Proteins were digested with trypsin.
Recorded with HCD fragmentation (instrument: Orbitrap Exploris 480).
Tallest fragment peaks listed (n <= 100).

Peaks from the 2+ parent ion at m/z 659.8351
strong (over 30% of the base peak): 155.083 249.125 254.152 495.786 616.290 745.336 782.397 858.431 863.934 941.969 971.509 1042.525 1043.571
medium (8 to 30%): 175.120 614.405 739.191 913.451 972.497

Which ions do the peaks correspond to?
| m/z | ion |
|---|---|
| 175.120 | y1+ |
| 249.125 | a2+ |
| 616.290 | y4+ |
| 745.336 | y5+ |
| 858.431 | y6+ |
| 971.509 | y7+ |
| 1042.525 | y8+ |

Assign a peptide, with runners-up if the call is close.
EFALLEYFMR, 99%

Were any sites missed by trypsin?
It has none.